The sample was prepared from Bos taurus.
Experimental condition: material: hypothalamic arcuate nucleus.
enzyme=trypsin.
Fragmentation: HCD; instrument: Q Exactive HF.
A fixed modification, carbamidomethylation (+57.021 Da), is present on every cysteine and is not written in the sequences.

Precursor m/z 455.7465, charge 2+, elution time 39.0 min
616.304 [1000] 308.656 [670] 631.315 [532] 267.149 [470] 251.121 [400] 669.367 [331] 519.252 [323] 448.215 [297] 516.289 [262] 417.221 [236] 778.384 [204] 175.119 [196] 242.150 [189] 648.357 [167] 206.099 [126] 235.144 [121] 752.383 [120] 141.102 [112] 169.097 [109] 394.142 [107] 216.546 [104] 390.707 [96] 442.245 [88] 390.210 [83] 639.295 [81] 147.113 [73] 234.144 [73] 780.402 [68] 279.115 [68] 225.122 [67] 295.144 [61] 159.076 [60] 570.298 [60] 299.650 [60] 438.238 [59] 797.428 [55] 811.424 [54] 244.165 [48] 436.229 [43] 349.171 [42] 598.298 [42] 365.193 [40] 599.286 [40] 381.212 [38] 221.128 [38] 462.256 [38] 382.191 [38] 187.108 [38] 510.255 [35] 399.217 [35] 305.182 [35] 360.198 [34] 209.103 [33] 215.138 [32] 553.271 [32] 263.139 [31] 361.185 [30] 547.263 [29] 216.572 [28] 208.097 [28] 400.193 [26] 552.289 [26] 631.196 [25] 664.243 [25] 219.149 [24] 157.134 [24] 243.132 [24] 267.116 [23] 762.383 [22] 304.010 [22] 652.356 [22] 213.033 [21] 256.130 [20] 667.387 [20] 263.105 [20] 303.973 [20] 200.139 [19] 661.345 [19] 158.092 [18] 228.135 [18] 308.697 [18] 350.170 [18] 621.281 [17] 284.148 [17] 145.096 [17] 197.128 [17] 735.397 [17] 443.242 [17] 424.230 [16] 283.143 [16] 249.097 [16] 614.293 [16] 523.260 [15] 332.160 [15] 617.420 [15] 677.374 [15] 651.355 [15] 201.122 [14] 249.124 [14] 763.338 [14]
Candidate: VYSVLSDK, 90%
Formula: C41H67N9O14
Calculated mass: 909.4807 Da
Error: -2.5 ppm
Matched intensity: 6%
Bonds covered: 6 of 7
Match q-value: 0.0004
Species: Bos taurus
Order not fixed by the main ion series: S6-D7
Labelled peaks:
147.113  y1
235.144  a2
263.139  b2
332.160  b3-H2O
349.171  y3
350.170  b3
462.256  y4
648.357  y6
811.424  y7
Likely also present: MFDVGGQR (2+), giving y1 175.119, b2 279.115, y3 360.198, b3 394.142, y4 417.221, y5 516.289, y6 631.315, y7 778.384